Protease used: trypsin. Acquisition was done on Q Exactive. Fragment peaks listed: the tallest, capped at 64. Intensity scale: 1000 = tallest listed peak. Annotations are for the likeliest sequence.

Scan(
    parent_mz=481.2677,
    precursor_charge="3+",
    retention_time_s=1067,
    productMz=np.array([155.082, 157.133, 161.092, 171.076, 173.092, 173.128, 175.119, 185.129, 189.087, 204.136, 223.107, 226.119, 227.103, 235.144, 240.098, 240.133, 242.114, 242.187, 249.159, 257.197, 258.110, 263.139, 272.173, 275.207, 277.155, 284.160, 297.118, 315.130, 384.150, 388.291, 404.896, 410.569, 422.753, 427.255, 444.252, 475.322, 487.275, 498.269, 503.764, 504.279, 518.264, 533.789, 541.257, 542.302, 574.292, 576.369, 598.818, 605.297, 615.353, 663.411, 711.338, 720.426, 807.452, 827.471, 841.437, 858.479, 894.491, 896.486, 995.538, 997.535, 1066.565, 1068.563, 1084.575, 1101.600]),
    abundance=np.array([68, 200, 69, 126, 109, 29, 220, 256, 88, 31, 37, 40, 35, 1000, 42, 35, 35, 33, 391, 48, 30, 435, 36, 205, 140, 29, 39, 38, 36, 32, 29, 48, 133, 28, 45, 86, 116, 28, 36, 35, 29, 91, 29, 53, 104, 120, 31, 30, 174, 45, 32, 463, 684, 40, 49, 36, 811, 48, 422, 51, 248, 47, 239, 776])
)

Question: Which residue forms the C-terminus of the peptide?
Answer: Lysine [K].

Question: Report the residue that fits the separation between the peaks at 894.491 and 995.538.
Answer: The peaks are 101.047 apart, matching threonine (T) with residue mass 101.048.

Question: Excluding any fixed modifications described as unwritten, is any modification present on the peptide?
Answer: No, nothing to report.

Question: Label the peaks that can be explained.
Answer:
275.207	y2 +KK
388.291	y3 +I
475.322	y4 +S
576.369	y5 +T
663.411	y6 +S
720.426	y7 +G
807.452	y8 +S
894.491	y9 +S
995.538	y10 +T
498.269	y10(2+)
1066.565	y11 +A
533.789	y11(2+)
263.139	b2 +VY
257.197	y2-H2O
235.144	a2
155.082	internal AT-H2O
157.133	internal IA-CO
161.092	internal TS-CO
171.076	internal TS-H2O
173.092	internal AT
185.129	internal IA
189.087	internal TS
242.187	internal IK
249.159	internal YI-CO
277.155	internal YI

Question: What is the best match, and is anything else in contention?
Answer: VYIATSSGSTSIKK - confident